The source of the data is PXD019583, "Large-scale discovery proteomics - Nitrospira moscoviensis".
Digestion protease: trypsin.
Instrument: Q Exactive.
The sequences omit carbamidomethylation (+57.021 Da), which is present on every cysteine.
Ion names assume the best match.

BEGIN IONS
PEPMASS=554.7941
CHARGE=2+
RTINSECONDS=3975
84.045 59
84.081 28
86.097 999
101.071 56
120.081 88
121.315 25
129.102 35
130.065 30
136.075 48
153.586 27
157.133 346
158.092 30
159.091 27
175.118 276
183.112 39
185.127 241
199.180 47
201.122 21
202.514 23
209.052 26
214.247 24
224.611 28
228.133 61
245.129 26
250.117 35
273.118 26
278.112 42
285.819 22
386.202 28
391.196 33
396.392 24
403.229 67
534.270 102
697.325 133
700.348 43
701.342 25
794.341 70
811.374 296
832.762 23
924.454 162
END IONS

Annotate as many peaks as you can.
86.097 -> immonium L/I; 136.075 -> immonium Y; 157.133 -> a2; 158.092 -> y1-17; 175.118 -> y1; 185.127 -> b2; 228.133 -> internal IN; 245.129 -> internal ML; 250.117 -> internal NY-28; 273.118 -> y2-17; 278.112 -> internal NY; 386.202 -> y3-17; 391.196 -> internal INY; 403.229 -> y3; 534.270 -> y4; 697.325 -> y5; 794.341 -> y6-17; 811.374 -> y6; 924.454 -> y7

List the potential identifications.
ALINYMLDR 99%

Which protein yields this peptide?
Serine--tRNA ligase (serS, A0A0K2GAW0), residues 175 to 183.

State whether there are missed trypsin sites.
Count: 0.

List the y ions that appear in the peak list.
y1, y3, y4, y5, y6 and y7.